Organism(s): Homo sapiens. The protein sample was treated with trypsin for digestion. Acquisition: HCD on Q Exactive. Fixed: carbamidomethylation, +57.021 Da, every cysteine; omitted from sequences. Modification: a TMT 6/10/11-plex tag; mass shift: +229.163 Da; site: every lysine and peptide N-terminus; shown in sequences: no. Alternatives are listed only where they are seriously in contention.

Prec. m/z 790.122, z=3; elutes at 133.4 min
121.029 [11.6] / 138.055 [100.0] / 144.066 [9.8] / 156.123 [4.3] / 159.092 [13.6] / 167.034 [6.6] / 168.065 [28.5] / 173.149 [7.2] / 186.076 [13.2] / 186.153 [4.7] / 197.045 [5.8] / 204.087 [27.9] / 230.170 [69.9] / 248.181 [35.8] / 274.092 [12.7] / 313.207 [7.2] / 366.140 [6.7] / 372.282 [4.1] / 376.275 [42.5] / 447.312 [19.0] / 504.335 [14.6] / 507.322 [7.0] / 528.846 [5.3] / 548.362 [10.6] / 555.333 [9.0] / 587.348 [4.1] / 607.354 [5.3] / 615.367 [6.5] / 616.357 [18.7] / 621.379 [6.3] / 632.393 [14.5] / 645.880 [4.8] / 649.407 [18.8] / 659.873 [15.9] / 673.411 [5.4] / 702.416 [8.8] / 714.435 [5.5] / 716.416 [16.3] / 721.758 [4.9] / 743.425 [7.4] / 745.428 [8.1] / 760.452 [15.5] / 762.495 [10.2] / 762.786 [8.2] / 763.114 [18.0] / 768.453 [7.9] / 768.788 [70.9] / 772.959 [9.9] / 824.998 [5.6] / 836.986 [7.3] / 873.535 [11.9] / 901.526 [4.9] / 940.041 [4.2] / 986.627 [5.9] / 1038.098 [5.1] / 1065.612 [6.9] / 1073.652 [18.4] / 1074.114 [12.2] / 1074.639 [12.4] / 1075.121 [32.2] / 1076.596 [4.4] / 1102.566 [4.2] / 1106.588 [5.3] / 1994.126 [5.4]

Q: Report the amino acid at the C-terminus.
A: Lysine, symbol K.

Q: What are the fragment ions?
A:
- 376.275: y(1)
- 504.335: y(2)
- 632.393: y(3)
- 760.452: y(4)
- 873.535: y(5)
- 986.627: y(6)
- 1073.652: y(7)
- 824.998: y(9)^2
- 940.041: y(11)^2
- 615.367: y(3)-17
- 743.425: y(4)-17
- 555.333: b(3)-64
- 768.788: parent-64^3
- 159.092: immonium W
- 230.170: tag ion

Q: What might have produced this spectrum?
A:
* M(ox)LETKW(diox)SLLQQQK (90%)

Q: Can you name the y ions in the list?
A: y1, y2, y3, y4, y5, y6, y7, y9 and y11.

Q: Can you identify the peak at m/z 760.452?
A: Identity of m/z 760.452: y(4) - the last 4 residues (QQQK), charge 1+.

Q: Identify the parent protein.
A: Keratin, type II cytoskeletal 8 (KRT8, P05787), residues 118 to 130.